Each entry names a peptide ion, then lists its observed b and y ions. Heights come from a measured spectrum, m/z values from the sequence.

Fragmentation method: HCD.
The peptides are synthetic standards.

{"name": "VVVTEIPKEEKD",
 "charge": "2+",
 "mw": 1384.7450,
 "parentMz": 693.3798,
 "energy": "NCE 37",
 "mzs": [134.0448, 199.1441, 262.1397, 298.2125, 391.1823, 399.2602, 429.7320, 494.2533, 520.2249, 528.3028, 544.7772, 594.3113, 641.3868, 643.8455, 648.3199, 745.3727, 858.4567, 987.4993, 1088.5470, 1187.6154, 1286.6838],
 "intensities": [6, 953, 83, 90, 64, 39, 22, 7, 80, 33, 57, 52, 6, 6, 65, 999, 174, 84, 236, 172, 10],
 "annotation": ["y1", "b2", "y2", "b3", "y3", "b4", "y7^2+", "y8^2+", "y4", "b5", "y9^2+", "y10^2+", "b6", "y11^2+", "y5", "y6", "y7", "y8", "y9", "y10", "y11"]}

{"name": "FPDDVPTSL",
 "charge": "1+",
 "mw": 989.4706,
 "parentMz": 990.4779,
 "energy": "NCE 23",
 "mzs": [219.1339, 245.1284, 320.1816, 360.1554, 417.2344, 475.1823, 516.3028, 574.2507, 631.3297, 671.3035, 772.3512, 843.4094, 859.3832],
 "intensities": [5, 8, 5, 14, 616, 70, 52, 999, 7, 26, 77, 35, 93],
 "annotation": ["y2", "b2", "y3", "b3", "y4", "b4", "y5", "b5", "y6", "b6", "b7", "y8", "b8"]}

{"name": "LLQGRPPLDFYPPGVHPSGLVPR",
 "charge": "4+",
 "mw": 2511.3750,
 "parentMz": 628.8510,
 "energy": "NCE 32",
 "mzs": [175.1190, 227.1754, 271.1765, 272.1717, 284.6819, 333.2083, 355.2340, 363.2189, 371.2401, 372.5489, 381.7347, 404.8998, 412.2554, 431.7483, 438.2767, 459.2542, 481.2825, 484.3242, 495.7902, 508.2770, 509.7932, 541.3456, 558.3196, 568.3566, 569.3244, 606.8460, 616.6649, 628.3777, 629.0089, 649.0159, 650.8561, 665.4093, 688.3777, 699.3824, 701.0496, 714.7213, 720.0567, 725.4304, 761.9119, 762.7429, 800.4376, 819.4254, 862.4894, 875.5461, 875.9674, 924.4938, 961.5578, 973.0201, 990.5731, 1018.5792, 1115.6320, 1137.6415, 1212.6848, 1300.7048, 1375.7480, 1397.7576],
 "intensities": [15, 161, 5, 26, 1, 8, 22, 88, 10, 5, 7, 90, 1, 99, 3, 4, 5, 3, 11, 3, 24, 23, 213, 16, 27, 999, 1, 42, 2, 17, 9, 2, 38, 4, 6, 5, 156, 334, 19, 286, 47, 11, 59, 4, 2, 2, 6, 17, 39, 19, 80, 33, 45, 15, 1, 5],
 "annotation": ["y1", "b2", "y5^2+", "y2", "b5^2+", "b6^2+", "b3", "y7^2+", "y3", "y11^3+", "b7^2+", "y12^3+", "b4", "y8^2+", "b8^2+", "y13^3+", "y9^2+", "y4", "b9^2+", "y14^3+", "y10^2+", "y5", "y11^2+", "b5", "b10^2+", "y12^2+", "y17^3+", "y6", "b17^3+", "y18^3+", "b11^2+", "b6", "y13^2+", "b12^2+", "y19^3+", "b20^3+", "y20^3+", "y7", "y14^2+", "y21^3+", "y22^3+", "y15^2+", "y8", "b8", "y16^2+", "y17^2+", "y9", "y18^2+", "b9", "y10", "y11", "b10", "y12", "b11", "y13", "b12"]}

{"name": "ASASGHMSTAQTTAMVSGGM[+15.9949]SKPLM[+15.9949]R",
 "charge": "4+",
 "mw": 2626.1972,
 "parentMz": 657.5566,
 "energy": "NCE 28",
 "mzs": [159.0764, 175.1190, 230.1135, 374.2127, 451.1953, 504.7519, 515.2245, 532.2912, 548.2679, 565.7484, 597.8021, 642.2664, 651.7908, 663.3223, 698.8409, 749.3647, 799.8886, 818.3691, 823.7166, 830.3461, 863.9178, 901.3832, 1029.4418, 1095.5286],
 "intensities": [147, 107, 53, 64, 44, 240, 285, 213, 773, 109, 625, 131, 88, 999, 792, 624, 431, 107, 89, 157, 79, 311, 183, 88],
 "annotation": ["b2", "y1", "b3", "y6^2+", "b10^2+", "y9^2+", "b11^2+", "y4", "y10^2+", "b12^2+", "y11^2+", "b7", "b14^2+", "y12^2+", "y13^2+", "y14^2+", "y15^2+", "b25^3+", "y24^3+", "b9", "y16^2+", "b10", "b11", "y10"]}

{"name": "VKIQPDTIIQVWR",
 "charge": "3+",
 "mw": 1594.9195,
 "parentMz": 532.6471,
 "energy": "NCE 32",
 "mzs": [175.1190, 228.1707, 230.6370, 294.6663, 341.2547, 351.2083, 361.1983, 391.7240, 460.2667, 469.3133, 564.3140, 588.3253, 681.3930, 701.4093, 782.4407, 814.4934, 895.5247, 915.5411, 1008.6088, 1030.5680, 1127.6207, 1136.6674],
 "intensities": [115, 44, 7, 14, 15, 56, 216, 49, 457, 102, 28, 999, 47, 804, 326, 80, 360, 66, 58, 17, 23, 7],
 "annotation": ["y1", "b2", "y3^2+", "y4^2+", "b3", "y5^2+", "y2", "b7^2+", "y3", "b4", "y9^2+", "y4", "b6", "y5", "b7", "y6", "b8", "y7", "b9", "y8", "y9", "b10"]}

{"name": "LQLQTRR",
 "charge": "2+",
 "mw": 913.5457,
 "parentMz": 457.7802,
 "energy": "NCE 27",
 "mzs": [175.1190, 242.1499, 337.2088, 401.2381, 673.4104, 740.4413],
 "intensities": [999, 871, 286, 401, 335, 506],
 "annotation": ["y1", "b2", "y5^2+", "y6^2+", "y5", "b6"]}

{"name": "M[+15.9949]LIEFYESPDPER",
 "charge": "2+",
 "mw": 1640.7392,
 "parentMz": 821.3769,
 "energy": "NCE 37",
 "mzs": [175.1190, 261.1267, 304.1616, 374.2108, 401.2143, 503.2534, 516.2413, 613.2940, 650.3218, 700.3260, 829.3687, 992.4319, 1139.5004, 1268.5430, 1381.6271, 1494.7111],
 "intensities": [163, 276, 6, 261, 999, 28, 11, 67, 3, 147, 81, 121, 125, 152, 76, 8],
 "annotation": ["y1", "b2", "y2", "b3", "y3", "b4", "y4", "y5", "b5", "y6", "y7", "y8", "y9", "y10", "y11", "y12"]}

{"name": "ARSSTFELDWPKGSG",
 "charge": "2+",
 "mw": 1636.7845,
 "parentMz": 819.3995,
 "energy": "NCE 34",
 "mzs": [228.1455, 348.1878, 390.1878, 445.2405, 446.7298, 503.2572, 631.3198, 650.3256, 738.3675, 779.3682, 859.4308, 892.4523, 1007.4792, 1193.5586, 1410.6536],
 "intensities": [15, 70, 21, 252, 16, 28, 64, 28, 43, 148, 15, 35, 999, 263, 26],
 "annotation": ["b2", "y4", "b7^2+", "y5", "b8^2+", "b5", "y6", "b6", "b13^2+", "b7", "y8", "b8", "b9", "b10", "y13"]}

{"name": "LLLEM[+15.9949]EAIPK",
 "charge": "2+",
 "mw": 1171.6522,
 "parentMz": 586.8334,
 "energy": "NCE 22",
 "mzs": [147.1128, 227.1754, 244.1656, 340.2595, 357.2496, 417.2073, 428.2867, 469.3021, 473.7493, 530.2914, 557.3293, 616.3375, 704.3647, 745.3801, 816.4172, 833.4073, 929.5012, 946.4914, 1026.5540, 1059.5754],
 "intensities": [41, 594, 999, 111, 113, 10, 34, 37, 597, 149, 40, 23, 131, 24, 224, 308, 473, 803, 12, 39],
 "annotation": ["y1", "b2", "y2", "b3", "y3", "y7^2+", "y4", "b4", "y8^2+", "y9^2+", "y5", "b5", "y6", "b6", "b7", "y7", "b8", "y8", "b9", "y9"]}

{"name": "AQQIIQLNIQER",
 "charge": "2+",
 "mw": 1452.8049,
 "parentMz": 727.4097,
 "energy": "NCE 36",
 "mzs": [175.1190, 200.1030, 304.1616, 328.1616, 432.2201, 441.2456, 545.3042, 554.3297, 659.3471, 772.4312, 900.4897, 1013.5738, 1126.6578, 1254.7164],
 "intensities": [177, 511, 65, 573, 117, 152, 93, 23, 319, 397, 699, 999, 406, 247],
 "annotation": ["y1", "b2", "y2", "b3", "y3", "b4", "y4", "b5", "y5", "y6", "y7", "y8", "y9", "y10"]}

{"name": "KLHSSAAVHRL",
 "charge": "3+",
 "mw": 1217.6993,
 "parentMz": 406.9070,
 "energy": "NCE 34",
 "mzs": [213.1346, 262.6688, 379.2452, 425.2619, 489.2674, 524.3303, 553.3093, 595.3674, 666.4045, 695.3835, 753.4366, 840.4686],
 "intensities": [356, 166, 136, 999, 348, 411, 136, 360, 157, 141, 194, 358],
 "annotation": ["y3^2+", "y4^2+", "b3", "y3", "y9^2+", "y4", "b5", "y5", "y6", "b7", "y7", "y8"]}

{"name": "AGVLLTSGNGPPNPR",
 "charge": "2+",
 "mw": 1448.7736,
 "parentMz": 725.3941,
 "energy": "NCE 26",
 "mzs": [175.1190, 228.1343, 272.1717, 341.2183, 454.3024, 580.3202, 637.3416, 870.4680, 895.4380, 996.4857, 1109.5698],
 "intensities": [149, 379, 338, 453, 169, 117, 140, 109, 605, 999, 342],
 "annotation": ["y1", "b3", "y2", "b4", "b5", "y5", "y6", "b10", "y9", "y10", "y11"]}

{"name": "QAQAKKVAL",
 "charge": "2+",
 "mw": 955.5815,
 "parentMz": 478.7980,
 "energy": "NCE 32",
 "mzs": [132.1019, 200.1030, 203.1390, 328.1616, 379.2502, 413.2507, 414.7687, 430.3024, 558.3973, 629.4344, 754.4570, 757.4930, 828.5302],
 "intensities": [567, 469, 999, 267, 198, 545, 254, 549, 459, 618, 142, 624, 420],
 "annotation": ["y1", "b2", "y2", "b3", "y7^2+", "b8^2+", "y8^2+", "y4", "y5", "y6", "b7", "y7", "y8"]}